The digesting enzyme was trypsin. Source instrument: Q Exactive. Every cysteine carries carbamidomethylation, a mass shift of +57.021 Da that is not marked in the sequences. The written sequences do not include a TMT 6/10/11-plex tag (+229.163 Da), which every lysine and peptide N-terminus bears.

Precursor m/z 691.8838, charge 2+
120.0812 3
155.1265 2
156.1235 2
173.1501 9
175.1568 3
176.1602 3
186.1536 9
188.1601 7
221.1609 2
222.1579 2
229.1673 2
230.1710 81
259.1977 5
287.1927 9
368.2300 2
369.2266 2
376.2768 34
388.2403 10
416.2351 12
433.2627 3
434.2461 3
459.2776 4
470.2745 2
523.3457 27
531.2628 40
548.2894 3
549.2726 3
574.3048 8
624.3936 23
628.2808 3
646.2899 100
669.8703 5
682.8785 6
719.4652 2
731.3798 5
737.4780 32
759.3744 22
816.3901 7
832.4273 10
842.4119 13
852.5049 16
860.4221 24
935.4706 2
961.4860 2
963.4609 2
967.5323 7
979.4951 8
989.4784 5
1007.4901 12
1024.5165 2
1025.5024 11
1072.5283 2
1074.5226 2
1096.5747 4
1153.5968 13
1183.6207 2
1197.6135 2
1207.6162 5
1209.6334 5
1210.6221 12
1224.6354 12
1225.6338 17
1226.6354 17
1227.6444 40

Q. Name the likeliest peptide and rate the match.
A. GEDDLTFK
How sure: confident, 99%

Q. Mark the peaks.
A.
- 376.28: y1
- 523.35: y2
- 624.39: y3
- 737.48: y4
- 852.50: y5
- 967.53: y6
- 1096.57: y7
- 287.19: b1
- 416.24: b2
- 531.26: b3
- 646.29: b4
- 759.37: b5
- 860.42: b6
- 1007.49: b7
- 719.47: y4-H2O
- 628.28: b4-H2O
- 842.41: b6-H2O
- 989.48: b7-H2O
- 259.20: a1
- 388.24: a2
- 731.38: a5
- 832.43: a6
- 979.50: a7
- 682.88: precursor-H2O++
- 120.08: F immonium
- 230.17: whole tag

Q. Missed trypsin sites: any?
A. None were missed.

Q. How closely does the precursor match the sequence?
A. Calculation gives m/z 691.8820, hence an error of +2.6 ppm.

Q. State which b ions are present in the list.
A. b1, b2, b3, b4, b5, b6 and b7.